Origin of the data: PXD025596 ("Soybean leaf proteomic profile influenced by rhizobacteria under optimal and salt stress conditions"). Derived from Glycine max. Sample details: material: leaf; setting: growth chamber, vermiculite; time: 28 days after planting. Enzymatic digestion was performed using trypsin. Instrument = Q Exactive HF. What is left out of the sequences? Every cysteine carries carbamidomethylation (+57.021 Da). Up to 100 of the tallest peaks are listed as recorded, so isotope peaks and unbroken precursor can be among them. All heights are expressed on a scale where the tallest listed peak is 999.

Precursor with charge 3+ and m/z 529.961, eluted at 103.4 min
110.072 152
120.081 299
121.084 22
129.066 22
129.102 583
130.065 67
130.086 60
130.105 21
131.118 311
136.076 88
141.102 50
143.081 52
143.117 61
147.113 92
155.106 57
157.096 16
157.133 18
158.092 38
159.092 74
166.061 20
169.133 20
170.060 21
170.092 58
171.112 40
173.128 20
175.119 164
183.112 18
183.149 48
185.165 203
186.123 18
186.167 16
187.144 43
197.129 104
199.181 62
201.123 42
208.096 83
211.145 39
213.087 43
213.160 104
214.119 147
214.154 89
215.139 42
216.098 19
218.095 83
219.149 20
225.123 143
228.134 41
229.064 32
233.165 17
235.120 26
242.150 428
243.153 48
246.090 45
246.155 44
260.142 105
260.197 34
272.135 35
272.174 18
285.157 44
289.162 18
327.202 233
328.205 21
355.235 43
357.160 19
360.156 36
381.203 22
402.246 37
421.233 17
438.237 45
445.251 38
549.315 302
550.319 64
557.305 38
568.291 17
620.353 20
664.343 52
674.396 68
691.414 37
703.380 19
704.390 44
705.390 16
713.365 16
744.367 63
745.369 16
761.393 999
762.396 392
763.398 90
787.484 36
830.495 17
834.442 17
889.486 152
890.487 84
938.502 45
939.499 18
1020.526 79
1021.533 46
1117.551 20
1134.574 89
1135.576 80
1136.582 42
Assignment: LQLVNMKPDFLNR
Confidence: 0.99
Theoretical neutral mass: 1586.8603 Da; Cleavages seen: 11 of 12; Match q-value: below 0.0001; Precursor neutral mass: 1586.861 Da; Stretches of unproven order: L1-Q2
Annotated peaks: 120.081 imm F, 121.084 imm F+i, 158.092 y1-NH3, 175.119 y1, 185.165 internal LV-CO, 186.123 internal VN-CO, 186.167 internal LV-CO+i, 213.087 internal PD, 213.160 internal LV, 214.119 internal VN, 214.154 a2, 218.095 internal NM-CO, 225.123 b2-NH3, 228.134 internal LN, 242.150 b2, 243.153 b2+i, 246.090 internal NM, 260.142 internal MK, 272.135 y2-NH3, 289.162 y2, 327.202 internal LVN, 328.205 internal LVN+i, 355.235 b3, 360.156 internal PDF, 381.203 y6²⁺, 402.246 y3, 445.251 y7²⁺, 549.315 y4, 550.319 y4+i, 664.343 y5, 744.367 y6-NH3, 745.369 y6-NH3+i, 761.393 y6, 762.396 y6+i, 763.398 y6+2i, 889.486 y7, 890.487 y7+i, 1020.526 y8, 1021.533 y8+i, 1117.551 y9-NH3, 1134.574 y9, 1135.576 y9+i, 1136.582 y9+2i